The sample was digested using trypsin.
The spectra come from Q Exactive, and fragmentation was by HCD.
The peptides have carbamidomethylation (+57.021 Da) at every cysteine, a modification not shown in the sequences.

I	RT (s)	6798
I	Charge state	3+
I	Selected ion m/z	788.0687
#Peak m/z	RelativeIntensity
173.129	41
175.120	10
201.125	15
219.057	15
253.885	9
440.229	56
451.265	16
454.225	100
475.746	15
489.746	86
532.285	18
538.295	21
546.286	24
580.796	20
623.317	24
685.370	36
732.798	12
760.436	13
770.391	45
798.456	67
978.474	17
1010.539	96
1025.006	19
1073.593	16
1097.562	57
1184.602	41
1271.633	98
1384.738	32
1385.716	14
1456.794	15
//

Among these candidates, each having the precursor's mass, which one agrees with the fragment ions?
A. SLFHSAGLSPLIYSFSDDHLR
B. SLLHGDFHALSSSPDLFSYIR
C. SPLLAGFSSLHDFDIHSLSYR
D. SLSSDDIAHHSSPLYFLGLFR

SLLHGDFHALSSSPDLFSYIR, labeled B. The matched b and y ions number 2 for A, 18 for B, 2 for C and 2 for D.

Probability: 99%
Fragment annotation: b8²⁺ at 454.225 | y11 at 1271.633 | y8 at 1010.539 | b9²⁺ at 489.746 | y6 at 798.456 | y9 at 1097.562 | b7 at 770.391 | a2 at 173.129 | y10 at 1184.602 | y5 at 685.370 | y12 at 1384.738 | b10²⁺ at 546.286 | b6 at 623.317 | y4 at 538.295 | b11-H2O²⁺ at 580.796 | y18²⁺ at 1025.006 | b9 at 978.474 | b4 at 451.265 | b2 at 201.125 | y1 at 175.120